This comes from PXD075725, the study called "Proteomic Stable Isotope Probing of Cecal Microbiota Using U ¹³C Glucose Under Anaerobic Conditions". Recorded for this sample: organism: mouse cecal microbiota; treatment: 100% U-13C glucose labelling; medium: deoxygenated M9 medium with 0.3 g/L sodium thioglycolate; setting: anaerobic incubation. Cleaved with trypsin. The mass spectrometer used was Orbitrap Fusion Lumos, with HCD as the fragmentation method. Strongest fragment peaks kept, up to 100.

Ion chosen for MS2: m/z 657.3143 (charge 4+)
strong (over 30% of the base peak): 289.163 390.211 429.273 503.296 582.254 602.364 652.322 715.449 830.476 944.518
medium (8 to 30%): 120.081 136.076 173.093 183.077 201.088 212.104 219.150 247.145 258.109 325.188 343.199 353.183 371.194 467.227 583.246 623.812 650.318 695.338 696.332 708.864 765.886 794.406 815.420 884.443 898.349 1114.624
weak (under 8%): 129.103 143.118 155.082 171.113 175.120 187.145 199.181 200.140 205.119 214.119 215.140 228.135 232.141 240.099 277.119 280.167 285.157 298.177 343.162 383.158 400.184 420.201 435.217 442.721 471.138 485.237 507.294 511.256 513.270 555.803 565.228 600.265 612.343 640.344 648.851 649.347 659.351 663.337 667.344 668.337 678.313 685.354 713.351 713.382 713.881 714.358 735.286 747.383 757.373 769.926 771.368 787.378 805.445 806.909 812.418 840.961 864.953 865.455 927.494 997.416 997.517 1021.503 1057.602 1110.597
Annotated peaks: 175.120: y1+ +R, 884.443: y8+, 442.721: y8++, 1021.503: y9+ +H, 511.256: y9++, 623.812: y11++ +PQ, 652.322: y12++ +G, 435.217: y12+++, 708.864: y13++ +I, 765.886: y14++ +N, 815.420: y15++ +V, 864.953: y16++ +V, 247.145: b2+ +VF, 735.286: b6+, 898.349: b7+ +Y, 997.416: b8+ +V, 757.373: y14-NH3++, 806.909: y15-NH3++, 219.150: a2+, 285.157: NIG internal, 420.201: GPQH internal, 120.081: Imm-F, 136.076: Imm-Y, 865.455: y16++ isotope
Best candidate: VFEEDDYVVNIGPQHPSTHGVMR
Conf.: confident, 99%
Modified residues: none; Molecular formula: C115H172N32O37S; Precursor neutral mass: 2625.228 Da; Order taken from the database: V1-F2, E3-D6, P13-Q14, P16-M22